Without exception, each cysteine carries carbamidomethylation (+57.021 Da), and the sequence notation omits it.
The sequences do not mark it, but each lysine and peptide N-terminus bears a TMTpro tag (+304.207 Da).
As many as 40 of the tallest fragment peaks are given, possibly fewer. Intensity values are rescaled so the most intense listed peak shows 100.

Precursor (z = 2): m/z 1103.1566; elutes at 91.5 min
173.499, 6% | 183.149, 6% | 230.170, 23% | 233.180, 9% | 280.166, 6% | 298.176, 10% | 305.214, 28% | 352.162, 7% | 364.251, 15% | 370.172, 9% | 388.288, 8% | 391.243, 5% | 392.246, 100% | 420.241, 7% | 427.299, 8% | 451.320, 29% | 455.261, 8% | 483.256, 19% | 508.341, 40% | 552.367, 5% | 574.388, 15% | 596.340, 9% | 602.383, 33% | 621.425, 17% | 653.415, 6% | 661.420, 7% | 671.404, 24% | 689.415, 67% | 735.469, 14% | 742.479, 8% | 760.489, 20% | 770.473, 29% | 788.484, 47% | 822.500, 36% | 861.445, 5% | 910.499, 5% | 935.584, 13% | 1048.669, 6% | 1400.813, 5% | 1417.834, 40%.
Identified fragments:
m/z 451.320: y1
m/z 508.341: y2
m/z 621.425: y3
m/z 735.469: y4
m/z 822.500: y5
m/z 935.584: y6
m/z 1048.669: y7
m/z 1417.834: y12
m/z 392.246: b1
m/z 602.383: b3
m/z 689.415: b4
m/z 788.484: b5
m/z 1400.813: y12-NH3
m/z 671.404: b4-H2O
m/z 770.473: b5-H2O
m/z 364.251: a1
m/z 574.388: a3
m/z 661.420: a4
m/z 760.489: a5
m/z 280.166: internal PIS-H2O
m/z 298.176: internal PIS
m/z 370.172: internal PGGSA
m/z 483.256: internal PGGSAL
m/z 305.214: cleaved tag
Peptide matches:
1. SPISVPGGSALISNLGK, probability 99%
Elemental formula: C86[13C]14H171N21[15N]4O29
Monoisotopic mass: 2204.3026 Da
From protein: Host cell factor 1 (Hcfc1, D3ZN95)
Location: 666-682
Species: Rattus norvegicus
Measured neutral mass: 2204.299 Da
Residues whose order the peaks leave open: P2-I3, P6-A10

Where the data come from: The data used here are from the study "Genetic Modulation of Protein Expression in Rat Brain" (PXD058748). Material from Rattus norvegicus was analysed. Conditions of this sample: material: whole brain. Proteins were digested with trypsin. Tandem mass spectra were obtained on Orbitrap Fusion by means of HCD fragmentation.